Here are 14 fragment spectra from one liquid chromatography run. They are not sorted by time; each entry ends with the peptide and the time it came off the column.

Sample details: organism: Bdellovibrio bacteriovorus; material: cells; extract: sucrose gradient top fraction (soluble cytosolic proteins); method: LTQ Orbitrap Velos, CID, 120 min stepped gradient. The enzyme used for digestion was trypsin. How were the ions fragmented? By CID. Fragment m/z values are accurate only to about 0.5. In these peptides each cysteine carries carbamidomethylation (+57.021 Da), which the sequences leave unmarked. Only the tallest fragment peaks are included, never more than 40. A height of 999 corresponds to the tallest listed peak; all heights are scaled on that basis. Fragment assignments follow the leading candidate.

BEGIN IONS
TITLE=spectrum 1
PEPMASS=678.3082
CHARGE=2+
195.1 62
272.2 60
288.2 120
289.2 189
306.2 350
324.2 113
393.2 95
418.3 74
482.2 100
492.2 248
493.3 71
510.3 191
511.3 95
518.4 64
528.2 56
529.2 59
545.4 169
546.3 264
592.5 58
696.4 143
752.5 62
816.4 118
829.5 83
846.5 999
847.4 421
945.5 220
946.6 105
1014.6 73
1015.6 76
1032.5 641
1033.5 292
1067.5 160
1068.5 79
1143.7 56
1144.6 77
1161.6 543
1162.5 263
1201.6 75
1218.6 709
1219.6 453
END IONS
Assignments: y2 (289.2) | y3 (418.3) | y4 (546.3) | y6 (846.5) | y7 (945.5) | y8 (1032.5) | y9 (1161.6) | y10 (1218.6) | b2 (195.1) | b3 (324.2) | b5 (510.3) | b6 (696.4) | b9 (1067.5) | y2-NH3 (272.2) | y4-H2O (528.2) | y4-NH3 (529.2) | y6-NH3 (829.5) | y8-H2O (1014.6) | y8-NH3 (1015.6) | y9-H2O (1143.7) | y9-NH3 (1144.6) | y10-NH3 (1201.6) | b3-H2O (306.2) | b4-H2O (393.2) | b5-H2O (492.2) | a5 (482.2) | b5-H2O M+1 (493.3) | y6 M+1 (847.4) | y7 M+1 (946.6) | y8 M+1 (1033.5) | b9 M+1 (1068.5) | y9 M+1 (1162.5) | y10 M+1 (1219.6)
Best match: HGESVWNQENR (confidence 0.99)
Elution time: 40.3 minutes

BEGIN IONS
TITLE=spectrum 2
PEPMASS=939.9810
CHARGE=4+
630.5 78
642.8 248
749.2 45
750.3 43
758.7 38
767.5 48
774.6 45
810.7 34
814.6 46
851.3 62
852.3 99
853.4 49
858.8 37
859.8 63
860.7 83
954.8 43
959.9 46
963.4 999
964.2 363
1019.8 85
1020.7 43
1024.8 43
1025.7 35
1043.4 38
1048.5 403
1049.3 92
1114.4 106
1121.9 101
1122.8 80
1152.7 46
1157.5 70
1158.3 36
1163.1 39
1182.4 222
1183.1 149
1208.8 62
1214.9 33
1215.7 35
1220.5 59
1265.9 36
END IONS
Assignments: y6 (630.5) | y7 (767.5) | y10 (1024.8) | y11 (1152.7) | y12 (1265.9) | y18++ (963.4) | y18+++ (642.8) | y19++ (1019.8) | y20++ (1048.5) | y21++ (1121.9) | y23++ (1214.9) | y31+++ (1114.4) | y33+++ (1182.4) | b16++ (860.7) | y10 M+1 (1025.7)
Best match: VNGFNVLHPMGYDAFGLPAEQYAIQTGVHPAITTK (confidence 0.99)
Elution time: 123.0 minutes

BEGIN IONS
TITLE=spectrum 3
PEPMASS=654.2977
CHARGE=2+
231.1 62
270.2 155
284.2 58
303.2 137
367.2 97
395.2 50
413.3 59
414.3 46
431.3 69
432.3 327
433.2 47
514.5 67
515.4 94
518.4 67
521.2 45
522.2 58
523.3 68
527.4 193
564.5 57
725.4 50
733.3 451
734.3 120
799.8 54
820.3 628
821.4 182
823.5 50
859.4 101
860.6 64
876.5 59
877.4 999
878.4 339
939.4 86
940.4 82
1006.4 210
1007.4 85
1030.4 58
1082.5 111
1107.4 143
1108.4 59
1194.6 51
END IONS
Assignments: y3 (303.2) | y4 (432.3) | y6 (733.3) | y6++ (367.2) | y7 (820.3) | y8 (877.4) | y9 (1006.4) | y10 (1107.4) | y11 (1194.6) | b4 (431.3) | b8 (876.5) | y8-H2O (859.4) | b3-H2O (284.2) | b4-H2O (413.3) | y4 M+1 (433.2) | y6 M+1 (734.3) | y7 M+1 (821.4) | y8-H2O M+1 (860.6) | y8 M+1 (878.4) | y9 M+1 (1007.4) | y10 M+1 (1108.4)
Best match: LSTEGSWDEGAR (confidence 0.99)
Elution time: 66.8 minutes

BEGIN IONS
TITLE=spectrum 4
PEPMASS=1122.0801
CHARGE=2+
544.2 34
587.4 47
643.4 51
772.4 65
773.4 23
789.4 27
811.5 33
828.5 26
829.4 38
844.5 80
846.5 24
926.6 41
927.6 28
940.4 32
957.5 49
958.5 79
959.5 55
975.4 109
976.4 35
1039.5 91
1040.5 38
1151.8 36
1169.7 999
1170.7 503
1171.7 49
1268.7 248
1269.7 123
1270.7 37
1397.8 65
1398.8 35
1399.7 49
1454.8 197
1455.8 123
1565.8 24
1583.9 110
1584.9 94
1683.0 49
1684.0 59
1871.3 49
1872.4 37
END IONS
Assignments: y5 (587.4) | y8 (844.5) | y9 (959.5) | y11 (1169.7) | y12 (1268.7) | y13 (1397.8) | y14 (1454.8) | y15 (1583.9) | y16 (1683.0) | b7 (789.4) | b8 (846.5) | b9 (975.4) | b13 (1399.7) | y11-H2O (1151.8) | y15-H2O (1565.8) | y20-H2O++ (1039.5) | b5-NH3 (544.2) | b6-NH3 (643.4) | b7-NH3 (772.4) | b8-H2O (828.5) | b8-NH3 (829.4) | b9-H2O (957.5) | b9-NH3 (958.5) | b7-NH3 M+1 (773.4) | b9 M+1 (976.4) | y11 M+1 (1170.7) | y12 M+1 (1269.7) | y13 M+1 (1398.8) | y14 M+1 (1455.8) | y15 M+1 (1584.9) | y16 M+1 (1684.0)
Best match: FGNLEVEGEVPLDGTVTLEPK (confidence 0.99)
Elution time: 123.2 minutes

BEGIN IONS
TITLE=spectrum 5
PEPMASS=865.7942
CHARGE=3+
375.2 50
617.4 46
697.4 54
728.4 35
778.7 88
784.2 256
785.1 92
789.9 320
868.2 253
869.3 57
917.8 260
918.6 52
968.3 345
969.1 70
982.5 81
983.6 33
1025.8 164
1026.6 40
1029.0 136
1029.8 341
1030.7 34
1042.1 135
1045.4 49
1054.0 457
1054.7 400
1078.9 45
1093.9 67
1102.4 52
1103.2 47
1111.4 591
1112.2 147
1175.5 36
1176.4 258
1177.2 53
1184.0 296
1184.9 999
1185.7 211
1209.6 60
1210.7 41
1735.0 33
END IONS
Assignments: y6 (697.4) | y9 (982.5) | y12 (1209.6) | y17 (1735.0) | y17++ (868.2) | y18++ (917.8) | y19++ (968.3) | y20++ (1025.8) | y21++ (1054.0) | y22++ (1111.4) | y23++ (1184.9) | b3 (375.2) | b10 (1045.4) | y23-H2O+++ (784.2) | y9 M+1 (983.6) | y12 M+1 (1210.7)
Best match: NIFNGDTVPSVELGVALTAIENGHK (confidence 0.90)
Elution time: 130.5 minutes

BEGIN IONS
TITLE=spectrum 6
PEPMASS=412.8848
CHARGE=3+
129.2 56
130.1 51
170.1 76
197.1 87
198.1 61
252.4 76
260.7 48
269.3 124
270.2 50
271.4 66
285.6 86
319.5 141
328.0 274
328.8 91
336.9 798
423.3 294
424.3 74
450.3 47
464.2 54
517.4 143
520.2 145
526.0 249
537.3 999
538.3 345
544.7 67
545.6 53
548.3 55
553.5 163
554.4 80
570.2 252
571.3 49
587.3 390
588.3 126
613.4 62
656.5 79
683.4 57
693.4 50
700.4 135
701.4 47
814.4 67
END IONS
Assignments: y3 (423.3) | y4 (537.3) | y4++ (269.3) | y8++ (526.0) | b4 (587.3) | b5 (700.4) | b6 (814.4) | b7++ (464.2) | y1-H2O (129.2) | b4-NH3 (570.2) | b5-NH3 (683.4) | y3 M+1 (424.3) | y4 M+1 (538.3) | b4-NH3 M+1 (571.3) | b4 M+1 (588.3) | b5 M+1 (701.4)
Best match: WRDEINIYK (confidence 0.99)
Elution time: 75.9 minutes

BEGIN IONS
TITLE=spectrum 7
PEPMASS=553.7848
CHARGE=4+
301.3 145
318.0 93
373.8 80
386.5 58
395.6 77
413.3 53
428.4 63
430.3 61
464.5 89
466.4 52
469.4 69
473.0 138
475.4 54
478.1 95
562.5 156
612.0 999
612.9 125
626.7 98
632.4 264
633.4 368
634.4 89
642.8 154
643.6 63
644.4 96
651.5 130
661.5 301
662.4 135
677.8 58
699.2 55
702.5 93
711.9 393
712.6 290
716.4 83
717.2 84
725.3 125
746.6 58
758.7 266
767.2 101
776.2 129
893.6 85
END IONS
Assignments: y5 (633.4) | y6 (746.6) | y6++ (373.8) | y7 (893.6) | y9++ (562.5) | y10++ (612.0) | y11++ (661.5) | y12++ (711.9) | y13++ (776.2) | b2 (301.3) | y3-H2O (413.3) | y13-H2O++ (767.2) | b3-H2O (430.3) | b5-H2O (644.4) | b11-H2O++ (651.5) | y5 M+1 (634.4)
Best match: YHFTIQTVVDDFLTTFHK (confidence 0.99)
Elution time: 133.5 minutes

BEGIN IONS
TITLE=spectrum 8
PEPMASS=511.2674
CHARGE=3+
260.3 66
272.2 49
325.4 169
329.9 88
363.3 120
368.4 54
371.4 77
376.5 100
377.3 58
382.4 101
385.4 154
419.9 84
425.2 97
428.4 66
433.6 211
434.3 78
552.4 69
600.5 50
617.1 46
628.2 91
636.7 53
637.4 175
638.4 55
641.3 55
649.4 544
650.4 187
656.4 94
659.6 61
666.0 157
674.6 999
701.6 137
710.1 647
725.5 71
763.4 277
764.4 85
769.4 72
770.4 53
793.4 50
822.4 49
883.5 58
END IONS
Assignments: y2 (260.3) | y5 (649.4) | y5++ (325.4) | y6 (763.4) | y6++ (382.4) | y10++ (617.1) | y11++ (674.6) | y12++ (710.1) | b6 (641.3) | b7 (769.4) | b7++ (385.4) | b8 (883.5) | b7-H2O++ (376.5) | a3 (272.2) | b8-H2O++ or b8-NH3++ (433.6) | y5 M+1 (650.4) | y6 M+1 (764.4)
Best match: IADRNAQNPYELK (confidence 0.99)
Elution time: 52.0 minutes

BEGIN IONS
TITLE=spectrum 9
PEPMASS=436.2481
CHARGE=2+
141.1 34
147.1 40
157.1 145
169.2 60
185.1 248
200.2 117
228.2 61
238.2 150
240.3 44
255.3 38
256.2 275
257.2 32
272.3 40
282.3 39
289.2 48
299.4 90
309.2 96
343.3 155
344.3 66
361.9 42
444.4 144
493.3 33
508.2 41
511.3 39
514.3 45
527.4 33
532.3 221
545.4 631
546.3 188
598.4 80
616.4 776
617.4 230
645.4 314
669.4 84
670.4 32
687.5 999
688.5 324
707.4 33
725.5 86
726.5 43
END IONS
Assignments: y1 (147.1) | y3 (343.3) | y4 (444.4) | y5 (545.4) | y6 (616.4) | y7 (687.5) | b2 (185.1) | b3 (256.2) | b8 (725.5) | y5-H2O (527.4) | y7-H2O (669.4) | b3-H2O (238.2) | b6-H2O (511.3) | b8-H2O (707.4) | a2 (157.1) | b4-H2O or y6++ (309.2) | y6-H2O or a7 (598.4) | y5 M+1 (546.3) | y6 M+1 (617.4) | y7 M+1 (688.5) | b8 M+1 (726.5)
Best match: SPAATTPVK (confidence 0.99)
Elution time: 30.3 minutes

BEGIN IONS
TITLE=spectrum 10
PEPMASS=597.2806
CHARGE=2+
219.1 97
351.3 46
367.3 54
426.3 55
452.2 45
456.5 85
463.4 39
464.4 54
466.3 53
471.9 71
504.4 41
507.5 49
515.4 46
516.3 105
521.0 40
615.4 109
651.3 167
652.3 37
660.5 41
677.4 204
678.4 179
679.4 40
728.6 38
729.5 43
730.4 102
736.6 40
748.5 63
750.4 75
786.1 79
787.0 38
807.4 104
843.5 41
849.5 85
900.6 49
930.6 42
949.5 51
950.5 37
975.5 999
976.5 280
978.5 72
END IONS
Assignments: y3 (351.3) | y4 (466.3) | y6 (678.4) | y7 (807.4) | y9 (975.5) | b2 (219.1) | b5 (516.3) | b6 (615.4) | b8 (843.5) | b9 (900.6) | y6-H2O (660.5) | y6 M+1 (679.4) | y9 M+1 (976.5)
Best match: AM[+15.9949]PAEVLDGM[+15.9949]K (confidence 0.99)
Elution time: 55.0 minutes

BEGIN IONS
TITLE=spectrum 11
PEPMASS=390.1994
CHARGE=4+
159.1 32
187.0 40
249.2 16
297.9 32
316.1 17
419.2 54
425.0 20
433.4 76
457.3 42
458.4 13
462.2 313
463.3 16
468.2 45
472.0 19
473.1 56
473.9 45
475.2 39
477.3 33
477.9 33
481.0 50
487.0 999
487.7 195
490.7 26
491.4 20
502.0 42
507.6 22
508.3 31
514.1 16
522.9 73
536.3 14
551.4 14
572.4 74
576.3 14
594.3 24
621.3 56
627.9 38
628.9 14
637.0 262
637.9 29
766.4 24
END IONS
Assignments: y3 (457.3) | y4 (594.3) | y7++ (473.1) | y8++ (522.9) | y9++ (572.4) | y10++ (637.0) | y12+++ (487.0) | b8++ (433.4) | y11-H2O+++ (462.2) | y3 M+1 (458.4)
Best match: VGEEVVHDVHYFK (confidence 0.99)
Elution time: 75.2 minutes

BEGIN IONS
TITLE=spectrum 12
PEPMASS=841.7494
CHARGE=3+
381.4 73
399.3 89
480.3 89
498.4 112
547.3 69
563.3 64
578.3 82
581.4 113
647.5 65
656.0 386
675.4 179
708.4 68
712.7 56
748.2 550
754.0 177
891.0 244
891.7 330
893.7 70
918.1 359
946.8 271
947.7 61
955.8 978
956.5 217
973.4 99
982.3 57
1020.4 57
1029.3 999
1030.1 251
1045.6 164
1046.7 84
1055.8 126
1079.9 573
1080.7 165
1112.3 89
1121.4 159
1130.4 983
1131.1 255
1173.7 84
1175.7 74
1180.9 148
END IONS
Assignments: y5 (547.3) | y6 (675.4) | y10 (1045.6) | y11 (1173.7) | y12++ (656.0) | y13++ (712.7) | y17++ (891.0) | y18++ (955.8) | y19++ (1029.3) | y20++ (1079.9) | y21++ (1130.4) | y21+++ (754.0) | y22++ (1180.9) | y4-NH3 (399.3) | y11-H2O++ (578.3) | y10 M+1 (1046.7)
Best match: YTTTFENADGIHQGTLVQMAGLR (confidence 0.99)
Elution time: 115.0 minutes

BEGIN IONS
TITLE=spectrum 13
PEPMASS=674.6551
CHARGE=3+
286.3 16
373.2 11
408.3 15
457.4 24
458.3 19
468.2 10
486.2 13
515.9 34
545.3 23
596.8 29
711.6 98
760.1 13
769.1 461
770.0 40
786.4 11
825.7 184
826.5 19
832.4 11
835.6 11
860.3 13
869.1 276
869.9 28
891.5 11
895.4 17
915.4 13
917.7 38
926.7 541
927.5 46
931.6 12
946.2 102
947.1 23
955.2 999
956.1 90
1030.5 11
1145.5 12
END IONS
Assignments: y4 (545.3) | y8 (1030.5) | y8++ (515.9) | y9 (1145.5) | y11++ (711.6) | y12++ (769.1) | y13++ (825.7) | y14++ (869.1) | y15++ (926.7) | y16++ (955.2) | y15-H2O++ (917.7) | y16-H2O++ (946.2)
Best match: IGDSIDYLDDEIQHNFK (confidence 0.99)
Elution time: 118.9 minutes

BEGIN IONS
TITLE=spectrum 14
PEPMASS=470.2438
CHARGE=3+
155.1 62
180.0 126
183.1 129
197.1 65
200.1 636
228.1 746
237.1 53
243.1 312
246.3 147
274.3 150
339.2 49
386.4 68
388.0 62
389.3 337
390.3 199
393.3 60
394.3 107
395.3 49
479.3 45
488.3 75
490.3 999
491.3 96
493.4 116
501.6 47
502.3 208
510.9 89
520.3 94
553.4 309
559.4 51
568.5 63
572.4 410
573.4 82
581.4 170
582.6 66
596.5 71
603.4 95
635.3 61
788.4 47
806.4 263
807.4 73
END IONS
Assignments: y2 (274.3) | y3 (389.3) | y4 (490.3) | y5 (603.4) | y7++ (388.0) | b2 (237.1) | b5 (520.3) | b6 (635.3) | b8 (806.4) | b10++ (510.9) | b11++ (568.5) | b8-H2O (788.4) | b11-H2O++ (559.4) | a4 (393.3) | y4 M+1 (491.3) | b8 M+1 (807.4)
Best match: VHSPVDGNITDVR (confidence 0.99)
Elution time: 64.8 minutes